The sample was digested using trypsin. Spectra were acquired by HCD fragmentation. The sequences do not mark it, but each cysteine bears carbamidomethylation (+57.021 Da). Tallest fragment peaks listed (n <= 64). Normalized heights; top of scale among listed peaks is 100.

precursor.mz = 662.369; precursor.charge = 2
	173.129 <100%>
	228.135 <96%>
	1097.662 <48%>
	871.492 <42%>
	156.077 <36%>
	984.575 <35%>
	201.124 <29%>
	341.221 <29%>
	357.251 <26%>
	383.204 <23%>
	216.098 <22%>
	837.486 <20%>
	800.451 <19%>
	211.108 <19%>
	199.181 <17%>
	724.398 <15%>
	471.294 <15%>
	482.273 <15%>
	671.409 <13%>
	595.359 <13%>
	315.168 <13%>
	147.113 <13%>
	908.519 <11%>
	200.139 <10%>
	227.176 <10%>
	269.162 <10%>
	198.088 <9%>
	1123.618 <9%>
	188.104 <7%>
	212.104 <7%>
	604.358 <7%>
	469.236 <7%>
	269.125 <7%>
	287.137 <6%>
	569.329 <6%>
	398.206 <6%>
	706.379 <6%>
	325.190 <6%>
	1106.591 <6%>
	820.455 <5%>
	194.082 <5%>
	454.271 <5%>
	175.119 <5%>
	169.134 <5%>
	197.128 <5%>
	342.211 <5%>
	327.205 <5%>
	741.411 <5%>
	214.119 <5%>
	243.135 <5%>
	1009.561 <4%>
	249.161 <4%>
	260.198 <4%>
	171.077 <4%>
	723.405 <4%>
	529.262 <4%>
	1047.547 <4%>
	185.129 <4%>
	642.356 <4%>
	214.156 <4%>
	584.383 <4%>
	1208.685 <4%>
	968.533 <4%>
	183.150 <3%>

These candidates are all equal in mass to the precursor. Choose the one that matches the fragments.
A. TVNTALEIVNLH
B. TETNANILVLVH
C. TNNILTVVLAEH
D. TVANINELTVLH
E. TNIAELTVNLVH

TVNTALEIVNLH, option A. Ion matches (b and y): 12 for A, 1 for B, 3 for C, 4 for D and 5 for E.

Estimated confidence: 99%
Annotated peaks:
mz,ion
156.077,y1+ +H
269.162,y2+ +L
383.204,y3+ +N
482.273,y4+ +V
595.359,y5+ +I
724.398,y6+ +E
837.486,y7+ +L
908.519,y8+ +A
1009.561,y9+ +T
1123.618,y10+ +N
201.124,b2+ +TV
315.168,b3+ +N
706.379,y6-H2O+
820.455,y7-NH3+
1106.591,y10-NH3+
398.206,b4-H2O+
469.236,b5-H2O+
173.129,a2+
269.125,NTA-H2O internal
287.137,NTA internal
327.205,IVN internal